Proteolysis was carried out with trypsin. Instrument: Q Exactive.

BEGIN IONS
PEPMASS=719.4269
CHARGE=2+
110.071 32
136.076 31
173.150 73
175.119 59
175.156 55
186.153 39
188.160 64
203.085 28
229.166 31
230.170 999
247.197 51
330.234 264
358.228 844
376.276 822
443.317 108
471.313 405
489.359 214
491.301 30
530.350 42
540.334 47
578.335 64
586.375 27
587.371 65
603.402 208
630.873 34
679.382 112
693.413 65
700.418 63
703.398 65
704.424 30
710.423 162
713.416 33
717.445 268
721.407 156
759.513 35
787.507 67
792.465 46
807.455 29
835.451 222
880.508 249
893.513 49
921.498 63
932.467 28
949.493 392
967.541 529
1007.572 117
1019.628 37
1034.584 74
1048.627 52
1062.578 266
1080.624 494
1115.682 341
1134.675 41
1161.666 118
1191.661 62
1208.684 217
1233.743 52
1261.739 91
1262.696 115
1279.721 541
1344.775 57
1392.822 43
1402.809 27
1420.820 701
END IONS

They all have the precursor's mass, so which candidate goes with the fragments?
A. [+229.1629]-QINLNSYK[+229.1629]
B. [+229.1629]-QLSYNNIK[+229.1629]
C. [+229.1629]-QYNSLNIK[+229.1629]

B, [+229.1629]-QLSYNNIK[+229.1629]. For the b and y ions, the match counts are 6 for A, 13 for B and 8 for C.

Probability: 99%
Peak annotations:
ion	m/z
y1 +K[+229.1629]	376.28
y2 +I	489.36
y3 +N	603.40
y4 +N	717.45
y5 +Y	880.51
y6 +S	967.54
y7 +L	1080.62
b1 +[+229.1629]-Q	358.23
b2 +L	471.31
b4 +SY	721.41
b5 +N	835.45
b6 +N	949.49
b7 +I	1062.58
y3-17	586.38
y4-17	700.42
b3-18	540.33
b4-18	703.40
b6-17	932.47
a1	330.23
a2	443.32
a3	530.35
a4	693.41
a5	807.46
a6	921.50
a7	1034.58
precursor-18(2+)	710.42
imm Y	136.08
intact tag	230.17